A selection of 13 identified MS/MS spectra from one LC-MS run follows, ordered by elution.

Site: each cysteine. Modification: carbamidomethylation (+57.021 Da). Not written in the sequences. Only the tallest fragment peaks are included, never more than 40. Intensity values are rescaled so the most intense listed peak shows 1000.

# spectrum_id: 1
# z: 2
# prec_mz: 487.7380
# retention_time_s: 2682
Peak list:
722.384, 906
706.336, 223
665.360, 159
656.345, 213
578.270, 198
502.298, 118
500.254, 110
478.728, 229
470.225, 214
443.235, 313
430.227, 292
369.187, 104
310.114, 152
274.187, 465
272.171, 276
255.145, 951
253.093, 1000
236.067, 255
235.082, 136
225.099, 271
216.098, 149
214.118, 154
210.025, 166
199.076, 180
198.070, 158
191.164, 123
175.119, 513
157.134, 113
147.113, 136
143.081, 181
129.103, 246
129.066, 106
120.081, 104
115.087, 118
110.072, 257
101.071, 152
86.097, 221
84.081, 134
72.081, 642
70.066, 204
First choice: DHGYVEVR
Confidence: very strong
Peak identities:
- imm V, 72.081
- imm H, 110.072
- y1, 175.119
- a2, 225.099
- b2-18, 235.082
- b2, 253.093
- y2, 274.187
- b3, 310.114
- y7^2+, 430.227
- p-18^2+, 478.728
- y4, 502.298
- y5, 665.360
- y6, 722.384

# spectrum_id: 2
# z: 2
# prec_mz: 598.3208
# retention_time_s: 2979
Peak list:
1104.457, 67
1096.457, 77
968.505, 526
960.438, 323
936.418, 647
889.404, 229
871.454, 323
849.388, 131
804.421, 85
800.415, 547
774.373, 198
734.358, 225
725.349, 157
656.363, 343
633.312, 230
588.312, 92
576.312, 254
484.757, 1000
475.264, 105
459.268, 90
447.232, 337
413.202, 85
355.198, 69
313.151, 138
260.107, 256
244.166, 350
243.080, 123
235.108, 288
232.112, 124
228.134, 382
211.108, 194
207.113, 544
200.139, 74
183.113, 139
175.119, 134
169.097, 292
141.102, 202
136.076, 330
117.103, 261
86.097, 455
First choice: LNPAGSPSVEPK
Confidence: strong
Peak identities:
- imm L/I, 86.097
- PA-28 internal, 141.102
- PA internal, 169.097
- a2, 200.139
- b2-17, 211.108
- b2, 228.134
- y2, 244.166
- PAGS internal, 313.151
- y3-18, 355.198
- PSVE internal, 413.202
- y10^2+, 484.757
- y6, 656.363
- y8, 800.415
- y9, 871.454
- y10, 968.505
Probably co-isolated: VCSDTWGGSAR [z=2] - y1 175.119, b2 260.107, y5 447.232, y6 633.312, y7 734.358, y8 849.388, y9 936.418

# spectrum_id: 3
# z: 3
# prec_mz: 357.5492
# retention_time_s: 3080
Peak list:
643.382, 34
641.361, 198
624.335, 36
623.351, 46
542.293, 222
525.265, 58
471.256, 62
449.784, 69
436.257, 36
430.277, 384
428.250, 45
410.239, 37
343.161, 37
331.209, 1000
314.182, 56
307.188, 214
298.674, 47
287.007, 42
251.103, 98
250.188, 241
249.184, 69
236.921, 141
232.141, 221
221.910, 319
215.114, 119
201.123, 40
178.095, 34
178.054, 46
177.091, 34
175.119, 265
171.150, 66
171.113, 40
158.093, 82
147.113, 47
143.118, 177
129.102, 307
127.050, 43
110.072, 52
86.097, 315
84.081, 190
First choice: GLKENVVVGR
Confidence: very strong
Peak identities:
- imm K-17, 84.081
- imm L/I, 86.097
- a2, 143.118
- y1-17, 158.093
- b2, 171.113
- y1, 175.119
- y2-17, 215.114
- y2, 232.141
- y3-17, 314.182
- y3, 331.209
- ENV internal, 343.161
- b4-18, 410.239
- b4, 428.250
- y4, 430.277
- KENV internal, 471.256
- b5-17, 525.265
- b5, 542.293
- b6-18, 623.351
- b6-17, 624.335
- b6, 641.361
- y6, 643.382

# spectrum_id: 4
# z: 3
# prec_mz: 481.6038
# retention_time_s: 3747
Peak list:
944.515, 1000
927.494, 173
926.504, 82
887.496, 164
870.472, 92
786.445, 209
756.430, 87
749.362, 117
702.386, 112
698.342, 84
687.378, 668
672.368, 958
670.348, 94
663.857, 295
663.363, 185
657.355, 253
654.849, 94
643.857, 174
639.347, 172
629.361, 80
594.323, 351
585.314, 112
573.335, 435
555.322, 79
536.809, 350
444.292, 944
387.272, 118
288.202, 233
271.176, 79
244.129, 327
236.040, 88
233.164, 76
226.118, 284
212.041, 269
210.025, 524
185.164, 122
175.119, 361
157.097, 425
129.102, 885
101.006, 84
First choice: VGVDKGTVNEGVLR
Confidence: very strong
Peak identities:
- a2, 129.102
- b2, 157.097
- y1, 175.119
- DK internal, 244.129
- y2-17, 271.176
- y2, 288.202
- y3, 387.272
- y4, 444.292
- y10^2+, 536.809
- y5-18, 555.322
- y5, 573.335
- y11-18^2+, 585.314
- y11^2+, 594.323
- a7, 629.361
- b7-18, 639.347
- y12^2+, 643.857
- b7, 657.355
- y13-18^2+, 663.363
- y13-17^2+, 663.857
- y6-17, 670.348
- y13^2+, 672.368
- y6, 687.378
- b8, 756.430
- y7, 786.445
- b9, 870.472
- y8, 887.496
- y9-18, 926.504
- y9-17, 927.494
- y9, 944.515

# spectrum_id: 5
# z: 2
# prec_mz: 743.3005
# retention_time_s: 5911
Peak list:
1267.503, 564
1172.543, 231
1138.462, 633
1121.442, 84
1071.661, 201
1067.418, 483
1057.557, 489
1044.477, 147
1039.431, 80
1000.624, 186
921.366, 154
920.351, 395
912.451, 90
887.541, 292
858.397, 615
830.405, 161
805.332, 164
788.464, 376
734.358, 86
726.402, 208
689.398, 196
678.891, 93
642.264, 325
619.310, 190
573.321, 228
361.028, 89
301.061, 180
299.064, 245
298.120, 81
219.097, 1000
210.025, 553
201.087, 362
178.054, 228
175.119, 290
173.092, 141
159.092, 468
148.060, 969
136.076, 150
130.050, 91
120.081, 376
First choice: DNQFHYDFAEAE
Confidence: very strong
Peak identities:
- imm F, 120.081
- y1-18, 130.050
- imm Y, 136.076
- y1, 148.060
- y2-18, 201.087
- y2, 219.097
- b5, 642.264
- b6, 805.332
- b7, 920.351
- a8, 1039.431
- b8, 1067.418
- b9-17, 1121.442
- b9, 1138.462
- b10, 1267.503

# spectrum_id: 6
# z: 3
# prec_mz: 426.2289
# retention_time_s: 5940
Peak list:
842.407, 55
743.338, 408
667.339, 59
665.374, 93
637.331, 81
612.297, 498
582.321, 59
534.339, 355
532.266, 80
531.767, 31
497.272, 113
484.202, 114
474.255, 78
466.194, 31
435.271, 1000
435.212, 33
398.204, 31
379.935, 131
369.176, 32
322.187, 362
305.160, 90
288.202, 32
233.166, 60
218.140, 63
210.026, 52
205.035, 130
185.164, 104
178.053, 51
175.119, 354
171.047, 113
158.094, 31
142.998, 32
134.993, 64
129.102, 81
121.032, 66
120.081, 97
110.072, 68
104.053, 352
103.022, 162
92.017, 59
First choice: KPGDVDMVIFR
Confidence: very strong
Peak identities:
- imm M, 104.053
- imm F, 120.081
- y1-17, 158.094
- y1, 175.119
- y3^2+, 218.140
- y2-17, 305.160
- y2, 322.187
- PGDV internal, 369.176
- b4, 398.204
- y3, 435.271
- PGDVD internal, 484.202
- b5, 497.272
- y4, 534.339
- b6, 612.297
- y5, 665.374
- b7, 743.338
- b8, 842.407

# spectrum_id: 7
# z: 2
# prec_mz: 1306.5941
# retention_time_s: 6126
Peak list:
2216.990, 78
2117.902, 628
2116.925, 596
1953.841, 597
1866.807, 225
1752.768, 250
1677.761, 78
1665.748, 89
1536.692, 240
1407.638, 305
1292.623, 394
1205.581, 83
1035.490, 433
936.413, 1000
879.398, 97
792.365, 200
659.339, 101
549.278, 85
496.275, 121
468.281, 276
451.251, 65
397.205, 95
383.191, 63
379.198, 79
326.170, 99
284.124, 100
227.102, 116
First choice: LGPEVYSNSEEDSGLVGSGGESTWR
Confidence: very strong
Peak identities:
- PE internal, 227.102
- GPE internal, 284.124
- PEV internal, 326.170
- b4-18, 379.198
- GPEV internal, 383.191
- b4, 397.205
- a5, 468.281
- b5, 496.275
- y4, 549.278
- b6, 659.339
- y7, 792.365
- y8, 879.398
- y9, 936.413
- y10, 1035.490
- y12, 1205.581
- y13, 1292.623
- y14, 1407.638
- y15, 1536.692
- y16, 1665.748
- y17, 1752.768
- y18, 1866.807
- y19, 1953.841
- y20, 2116.925

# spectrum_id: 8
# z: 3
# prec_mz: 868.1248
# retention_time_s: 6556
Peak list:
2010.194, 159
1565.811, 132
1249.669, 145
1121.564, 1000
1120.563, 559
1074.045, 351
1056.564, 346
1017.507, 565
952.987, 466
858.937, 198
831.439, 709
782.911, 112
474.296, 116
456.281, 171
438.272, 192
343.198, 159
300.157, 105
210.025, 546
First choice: ATLGLIEGGEPPPHMETQAAKDVIK
Confidence: strong
Peak identities:
- IEG internal, 300.157
- b4, 343.198
- b5-18, 438.272
- b5, 456.281
- y4, 474.296
- y14^2+, 782.911
- y15^2+, 831.439
- y18^2+, 952.987
- y19^2+, 1017.507
- y20^2+, 1074.045

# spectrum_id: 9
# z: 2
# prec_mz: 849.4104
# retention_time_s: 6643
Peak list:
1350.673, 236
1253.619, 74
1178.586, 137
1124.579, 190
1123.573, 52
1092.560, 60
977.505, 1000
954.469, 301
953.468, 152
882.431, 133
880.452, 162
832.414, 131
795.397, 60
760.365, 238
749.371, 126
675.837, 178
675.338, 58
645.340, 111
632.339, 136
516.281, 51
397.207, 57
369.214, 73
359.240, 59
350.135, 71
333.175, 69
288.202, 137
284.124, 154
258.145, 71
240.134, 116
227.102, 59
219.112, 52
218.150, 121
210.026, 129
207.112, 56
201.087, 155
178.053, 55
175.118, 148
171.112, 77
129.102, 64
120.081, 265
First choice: VASFDSNPPFGFVDAK
Confidence: strong
Peak identities:
- imm F, 120.081
- y1-18, 129.102
- b2, 171.112
- y2, 218.150
- b3-18, 240.134
- b3, 258.145
- y3, 333.175
- SFD internal, 350.135
- PPFGFV internal, 645.340
- y8, 880.452
- y9, 977.505
- y11, 1178.586
Probably co-isolated: AEFPEGIASYGTDALR [z=2] - y1 175.118, b2 201.087, y2 288.202, y3 359.240, y6 632.339, y7 795.397, y8 882.431, y9 953.468, y11 1123.573

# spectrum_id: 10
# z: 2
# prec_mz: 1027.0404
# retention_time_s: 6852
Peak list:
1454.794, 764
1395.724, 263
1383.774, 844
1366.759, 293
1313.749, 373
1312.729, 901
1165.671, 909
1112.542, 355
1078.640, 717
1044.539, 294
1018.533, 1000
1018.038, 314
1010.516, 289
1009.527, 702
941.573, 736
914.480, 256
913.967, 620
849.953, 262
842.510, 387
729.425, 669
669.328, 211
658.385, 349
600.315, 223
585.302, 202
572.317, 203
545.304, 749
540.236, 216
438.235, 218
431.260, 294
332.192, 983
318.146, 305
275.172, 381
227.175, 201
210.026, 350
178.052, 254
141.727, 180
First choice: LSVYHSQTKPLVDFYQK
Confidence: strong
Peak identities:
- y2, 275.172
- y3, 438.235
- a5, 572.317
- y4, 585.302
- b5, 600.315
- b6-18, 669.328
- y8, 1009.527
- p-18^2+, 1018.038
- p-17^2+, 1018.533
- b9, 1044.539
- y11, 1366.759
Probably co-isolated: LLENEAAFSHVIALNVGGAK [z=2] - b2 227.175, y4 332.192, y5 431.260, y6 545.304, y7 658.385, y8 729.425, y9 842.510, y10 941.573, y11 1078.640, b10 1112.542, y12 1165.671, y14 1383.774, b13 1395.724

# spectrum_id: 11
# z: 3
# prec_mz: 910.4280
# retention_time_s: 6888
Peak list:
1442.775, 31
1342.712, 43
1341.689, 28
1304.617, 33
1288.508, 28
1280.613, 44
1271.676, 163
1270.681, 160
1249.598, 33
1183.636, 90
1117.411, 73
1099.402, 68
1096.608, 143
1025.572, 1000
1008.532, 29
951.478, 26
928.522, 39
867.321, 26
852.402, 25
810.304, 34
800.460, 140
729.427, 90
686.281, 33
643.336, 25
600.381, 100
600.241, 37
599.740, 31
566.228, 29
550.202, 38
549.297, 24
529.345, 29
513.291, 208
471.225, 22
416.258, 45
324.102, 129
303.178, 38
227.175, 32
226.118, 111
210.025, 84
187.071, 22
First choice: YCLEDEGYSVATASSAPQAEALLQR
Confidence: very strong
Peak identities:
- EG internal, 187.071
- PQ internal, 226.118
- LL internal, 227.175
- y2, 303.178
- b2, 324.102
- y3, 416.258
- y9^2+, 513.291
- y4, 529.345
- b4, 566.228
- y5, 600.381
- y6, 729.427
- y7, 800.460
- b6, 810.304
- b7, 867.321
- y8, 928.522
- y19-18^2+, 951.478
- y9-17, 1008.532
- y9, 1025.572
- y10, 1096.608
- b9-18, 1099.402
- b9, 1117.411
- y11, 1183.636
- y12, 1270.681
- y12 isotope, 1271.676
- y13, 1341.689
- y14, 1442.775

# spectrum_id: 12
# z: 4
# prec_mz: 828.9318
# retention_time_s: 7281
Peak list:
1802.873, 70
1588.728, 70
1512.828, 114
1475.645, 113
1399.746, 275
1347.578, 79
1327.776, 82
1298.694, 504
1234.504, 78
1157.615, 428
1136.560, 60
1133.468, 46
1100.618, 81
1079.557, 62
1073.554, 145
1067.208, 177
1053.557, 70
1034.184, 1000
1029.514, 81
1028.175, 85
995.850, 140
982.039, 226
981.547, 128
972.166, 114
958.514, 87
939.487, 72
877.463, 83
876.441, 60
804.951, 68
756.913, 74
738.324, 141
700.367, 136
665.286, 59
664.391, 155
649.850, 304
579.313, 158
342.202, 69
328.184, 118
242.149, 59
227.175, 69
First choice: LVDACDTIDRDATLQIITPKDEEGLEIIR
Confidence: strong
Peak identities:
- II internal, 227.175
- LQ internal, 242.149
- b3, 328.184
- y6-17^2+, 342.202
- y11^2+, 649.850
- y12^2+, 700.367
- y13^2+, 756.913
- y14-17^2+, 804.951
- y8, 958.514
- y25^3+, 972.166
- y26^3+, 995.850
- y27^3+, 1034.184
- y28^3+, 1067.208
- y9, 1073.554
- y11, 1298.694
- y12, 1399.746
- y13, 1512.828

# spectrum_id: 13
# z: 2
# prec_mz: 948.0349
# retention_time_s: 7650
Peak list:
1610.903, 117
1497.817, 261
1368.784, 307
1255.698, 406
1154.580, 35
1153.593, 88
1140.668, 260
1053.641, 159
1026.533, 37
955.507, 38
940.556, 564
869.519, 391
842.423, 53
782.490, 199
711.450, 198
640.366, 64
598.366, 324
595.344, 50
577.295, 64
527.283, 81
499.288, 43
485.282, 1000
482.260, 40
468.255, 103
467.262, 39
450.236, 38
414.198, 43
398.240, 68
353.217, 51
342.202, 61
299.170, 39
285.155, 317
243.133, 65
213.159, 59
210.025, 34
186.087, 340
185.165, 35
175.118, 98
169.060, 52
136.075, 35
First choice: GQVLELDSLASALLPNVR
Confidence: very strong
Peak identities:
- b2-17, 169.060
- y1, 175.118
- VL-28 internal, 185.165
- b2, 186.087
- VL internal, 213.159
- LE internal, 243.133
- b3, 285.155
- VLE internal, 342.202
- b4, 398.240
- y4-17, 468.255
- y4, 485.282
- a5, 499.288
- b5, 527.283
- y5, 598.366
- b6, 640.366
- y6, 711.450
- y7, 782.490
- b8, 842.423
- y8, 869.519
- y9, 940.556
- b9, 955.507
- y10, 1053.641
- y11, 1140.668
- y12, 1255.698
- y13, 1368.784
- y14, 1497.817
- y15, 1610.903

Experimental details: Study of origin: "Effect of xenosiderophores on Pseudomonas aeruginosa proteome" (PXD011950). The material is from Pseudomonas aeruginosa PAO1. Cells lysed by sonication; protein precipitated with ammonium acetate in methanol, reduced, alkylated and digested with trypsin; nanoLC-MS/MS on an EASY-nLC 1000 with a Q Exactive Plus, label-free shotgun proteomics. Recorded for this sample: strain: PAO1; material: cell lysate; medium: iron-starvation medium. Protein cleavage by trypsin.